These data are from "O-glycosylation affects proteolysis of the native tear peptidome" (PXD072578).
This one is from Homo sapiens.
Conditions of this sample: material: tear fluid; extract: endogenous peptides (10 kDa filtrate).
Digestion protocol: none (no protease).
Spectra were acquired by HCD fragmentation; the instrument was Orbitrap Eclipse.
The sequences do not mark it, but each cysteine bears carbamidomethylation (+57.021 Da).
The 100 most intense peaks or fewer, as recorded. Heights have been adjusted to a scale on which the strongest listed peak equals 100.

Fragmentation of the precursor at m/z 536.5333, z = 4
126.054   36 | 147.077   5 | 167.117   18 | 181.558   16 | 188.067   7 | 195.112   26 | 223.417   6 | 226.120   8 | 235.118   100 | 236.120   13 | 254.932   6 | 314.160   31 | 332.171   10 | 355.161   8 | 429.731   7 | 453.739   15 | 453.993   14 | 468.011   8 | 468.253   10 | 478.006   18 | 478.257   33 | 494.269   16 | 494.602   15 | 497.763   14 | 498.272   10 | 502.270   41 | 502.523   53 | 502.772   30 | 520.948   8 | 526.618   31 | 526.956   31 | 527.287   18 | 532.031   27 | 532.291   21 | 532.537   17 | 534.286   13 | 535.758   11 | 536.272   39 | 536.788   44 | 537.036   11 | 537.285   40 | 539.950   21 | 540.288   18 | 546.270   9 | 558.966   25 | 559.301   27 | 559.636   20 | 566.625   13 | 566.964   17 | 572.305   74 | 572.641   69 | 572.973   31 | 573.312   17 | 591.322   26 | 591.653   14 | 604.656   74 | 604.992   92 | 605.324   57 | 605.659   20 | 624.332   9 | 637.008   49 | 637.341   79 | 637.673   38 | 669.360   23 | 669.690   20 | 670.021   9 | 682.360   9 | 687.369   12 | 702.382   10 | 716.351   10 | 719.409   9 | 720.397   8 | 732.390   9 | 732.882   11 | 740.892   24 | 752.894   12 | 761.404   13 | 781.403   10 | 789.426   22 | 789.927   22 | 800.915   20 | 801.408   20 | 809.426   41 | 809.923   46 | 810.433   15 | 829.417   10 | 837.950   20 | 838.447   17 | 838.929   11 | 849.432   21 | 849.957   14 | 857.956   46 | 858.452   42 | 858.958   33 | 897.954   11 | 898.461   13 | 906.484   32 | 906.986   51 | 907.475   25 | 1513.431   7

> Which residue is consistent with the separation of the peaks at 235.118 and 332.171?
That is a gap of 97.053, so it matches proline (P) (residue mass 97.053).

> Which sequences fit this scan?
HPPPPPFQNQQRPPRRGH [99%]

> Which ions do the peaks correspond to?
ion	m/z
y6	719.409
y11++	687.369
y13++	809.426
y13+++	539.950
y14++	857.956
y14+++	572.305
y15++	906.484
y15+++	604.656
y16+++	637.008
y16++++	478.006
y17+++	669.360
y17++++	502.270
b2	235.118
b3	332.171
b8	898.461
b14++	809.923
y6-NH3	702.382
y14-NH3++	849.432
b3-H2O	314.160
b14-H2O++	800.915
precursor-H2O++++	532.031
int. PP-CO	167.117
int. PP	195.112
b2 M+1	236.120
y16++++ M+1	478.257
y17++++ M+1	502.523
y17++++ M+2	502.772
y13+++ M+1	540.288
y14+++ M+1	572.641
y14+++ M+2	572.973
y14+++ M+3	573.312
y15+++ M+1	604.992
y15+++ M+2	605.324
y15+++ M+3	605.659
y16+++ M+1	637.341
y16+++ M+2	637.673
y17+++ M+1	669.690
y17+++ M+2	670.021
y14++ M+1	858.452
y14++ M+2	858.958
y15++ M+1	906.986